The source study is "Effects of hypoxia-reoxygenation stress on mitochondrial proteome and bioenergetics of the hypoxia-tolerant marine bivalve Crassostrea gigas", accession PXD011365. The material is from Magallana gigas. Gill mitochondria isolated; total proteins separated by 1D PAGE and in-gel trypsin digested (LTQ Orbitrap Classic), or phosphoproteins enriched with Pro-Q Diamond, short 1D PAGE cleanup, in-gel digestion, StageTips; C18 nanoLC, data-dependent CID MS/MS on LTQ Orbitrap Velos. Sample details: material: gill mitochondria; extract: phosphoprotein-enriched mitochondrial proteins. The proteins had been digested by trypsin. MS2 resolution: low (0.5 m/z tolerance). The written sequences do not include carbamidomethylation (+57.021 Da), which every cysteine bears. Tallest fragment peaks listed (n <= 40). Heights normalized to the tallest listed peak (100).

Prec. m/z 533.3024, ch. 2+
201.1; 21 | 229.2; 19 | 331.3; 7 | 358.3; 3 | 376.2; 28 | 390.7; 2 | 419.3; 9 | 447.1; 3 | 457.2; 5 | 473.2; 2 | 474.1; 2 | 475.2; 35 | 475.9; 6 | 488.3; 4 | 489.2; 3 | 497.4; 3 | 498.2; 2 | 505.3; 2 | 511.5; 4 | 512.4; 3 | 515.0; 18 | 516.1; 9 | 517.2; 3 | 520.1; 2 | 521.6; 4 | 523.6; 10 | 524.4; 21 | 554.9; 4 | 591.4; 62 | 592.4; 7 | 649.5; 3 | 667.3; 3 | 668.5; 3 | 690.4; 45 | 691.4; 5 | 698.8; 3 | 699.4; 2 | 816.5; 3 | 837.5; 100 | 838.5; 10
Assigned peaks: 591.4 y5 | 690.4 y6 | 837.5 y7 | 419.3 y7^2+ | 475.9 y8^2+ | 229.2 b2 | 376.2 b3 | 475.2 b4 | 358.3 b3-H2O | 457.2 b4-H2O | 201.1 a2 | 524.4 parent-H2O^2+ | 592.4 y5 isotope | 838.5 y7 isotope
Candidate: DLFVPFSIK, 0.99
PTMs: none; Theoretical neutral mass: 1064.5906 Da; Mass error: -0.4 ppm; Backbone bonds with an ion: 4 of 8; Residues whose order the peaks leave open: P5-K9